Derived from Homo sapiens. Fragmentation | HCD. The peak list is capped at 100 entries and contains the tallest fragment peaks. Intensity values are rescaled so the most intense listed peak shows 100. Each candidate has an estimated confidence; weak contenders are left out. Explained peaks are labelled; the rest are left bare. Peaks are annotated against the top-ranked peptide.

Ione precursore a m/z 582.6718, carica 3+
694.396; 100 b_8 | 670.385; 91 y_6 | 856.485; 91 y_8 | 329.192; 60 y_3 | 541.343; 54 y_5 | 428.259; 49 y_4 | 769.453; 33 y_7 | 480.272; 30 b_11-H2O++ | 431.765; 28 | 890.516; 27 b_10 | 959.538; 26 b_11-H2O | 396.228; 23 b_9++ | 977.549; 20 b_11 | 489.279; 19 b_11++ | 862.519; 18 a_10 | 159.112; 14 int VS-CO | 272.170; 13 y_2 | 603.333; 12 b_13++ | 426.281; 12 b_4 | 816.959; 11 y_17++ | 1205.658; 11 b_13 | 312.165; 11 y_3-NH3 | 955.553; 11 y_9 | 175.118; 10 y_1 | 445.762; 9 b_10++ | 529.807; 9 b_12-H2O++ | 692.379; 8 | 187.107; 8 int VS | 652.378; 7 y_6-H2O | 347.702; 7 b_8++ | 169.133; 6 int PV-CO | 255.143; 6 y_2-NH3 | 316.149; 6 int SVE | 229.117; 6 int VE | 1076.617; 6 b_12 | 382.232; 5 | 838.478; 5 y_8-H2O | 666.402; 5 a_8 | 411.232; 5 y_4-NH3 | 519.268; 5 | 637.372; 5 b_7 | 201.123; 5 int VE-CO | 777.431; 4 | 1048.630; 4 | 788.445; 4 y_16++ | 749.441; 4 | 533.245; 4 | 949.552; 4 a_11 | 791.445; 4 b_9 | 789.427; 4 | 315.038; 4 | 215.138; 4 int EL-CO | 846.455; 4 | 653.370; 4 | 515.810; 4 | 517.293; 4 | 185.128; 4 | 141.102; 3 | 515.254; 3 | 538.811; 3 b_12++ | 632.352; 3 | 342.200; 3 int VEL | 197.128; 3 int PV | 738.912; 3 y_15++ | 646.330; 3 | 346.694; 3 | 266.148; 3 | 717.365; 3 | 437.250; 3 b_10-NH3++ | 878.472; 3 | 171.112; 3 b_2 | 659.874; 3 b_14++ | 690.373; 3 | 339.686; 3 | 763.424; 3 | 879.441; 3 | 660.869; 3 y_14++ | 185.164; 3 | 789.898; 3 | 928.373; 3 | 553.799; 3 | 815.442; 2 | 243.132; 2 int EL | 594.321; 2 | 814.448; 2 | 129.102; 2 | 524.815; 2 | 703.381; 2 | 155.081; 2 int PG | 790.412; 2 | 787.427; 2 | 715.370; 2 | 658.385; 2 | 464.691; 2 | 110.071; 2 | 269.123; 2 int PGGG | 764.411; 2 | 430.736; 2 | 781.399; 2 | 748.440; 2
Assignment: LGVRPGGGPVSVELVGPR (secure)
Formula: C77H132N24O22 | Calculated monoisotopic mass: 1744.9948 Da | Backbone bonds with an ion: 15 of 17 | Protein match: Immunoglobulin superfamily member 8 (IGSF8, Q969P0) | Protein positions: 508-525 | Observed mass: 1744.994 Da | Order not fixed by the main ion series: P5-G7